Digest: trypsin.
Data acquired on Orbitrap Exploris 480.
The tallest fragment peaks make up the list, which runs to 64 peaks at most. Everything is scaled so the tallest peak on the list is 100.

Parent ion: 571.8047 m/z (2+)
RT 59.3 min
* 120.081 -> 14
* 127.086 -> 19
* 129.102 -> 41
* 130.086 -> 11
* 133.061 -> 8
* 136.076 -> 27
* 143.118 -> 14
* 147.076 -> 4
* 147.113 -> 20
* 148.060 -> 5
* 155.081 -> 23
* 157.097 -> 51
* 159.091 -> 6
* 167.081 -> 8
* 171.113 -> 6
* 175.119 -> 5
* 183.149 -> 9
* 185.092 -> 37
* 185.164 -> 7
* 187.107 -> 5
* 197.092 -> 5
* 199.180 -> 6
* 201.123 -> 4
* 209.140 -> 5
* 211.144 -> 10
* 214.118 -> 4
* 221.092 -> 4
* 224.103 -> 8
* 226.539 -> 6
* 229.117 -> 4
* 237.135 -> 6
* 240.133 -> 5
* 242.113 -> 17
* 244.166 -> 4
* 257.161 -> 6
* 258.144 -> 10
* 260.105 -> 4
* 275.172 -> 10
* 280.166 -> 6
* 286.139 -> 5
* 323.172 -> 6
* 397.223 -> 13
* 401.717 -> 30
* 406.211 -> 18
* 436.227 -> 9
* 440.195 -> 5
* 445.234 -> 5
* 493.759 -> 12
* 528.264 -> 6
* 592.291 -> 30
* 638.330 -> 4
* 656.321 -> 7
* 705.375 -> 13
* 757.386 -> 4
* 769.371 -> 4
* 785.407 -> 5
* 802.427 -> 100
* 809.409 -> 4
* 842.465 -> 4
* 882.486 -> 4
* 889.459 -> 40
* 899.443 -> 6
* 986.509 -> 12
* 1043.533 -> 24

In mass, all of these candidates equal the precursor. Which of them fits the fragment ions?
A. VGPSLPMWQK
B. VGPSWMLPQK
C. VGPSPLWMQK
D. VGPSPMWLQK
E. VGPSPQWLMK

C
Matched ions (b and y): 11 for A, 10 for B, 13 for C, 11 for D and 10 for E.

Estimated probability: 99%
Peaks accounted for: 127.09 (int(GP-CO)), 129.10 (a2+), 130.09 (y1-NH3+), 147.11 (y1+), 155.08 (int(GP)), 157.10 (b2+), 159.09 (W immonium), 167.08 (int(PS-H2O)), 183.15 (int(PL-CO)), 185.09 (int(PS)), 211.14 (int(PL)), 224.10 (int(GPS-H2O)), 242.11 (int(GPS)), 257.16 (y2-H2O+), 258.14 (y2-NH3+), 260.11 (int(MQ)), 275.17 (y2+), 323.17 (b4-H2O+), 397.22 (int(PLW)), 401.72 (y6++), 406.21 (y3+), 436.23 (y7-H2O++), 445.23 (y7++), 493.76 (y8++), 528.26 (int(PLWM)), 592.29 (y4+), 656.32 (int(PLWMQ)), 705.38 (y5+), 785.41 (y6-NH3+), 802.43 (y6+), 889.46 (y7+), 986.51 (y8+), 1043.53 (y9+)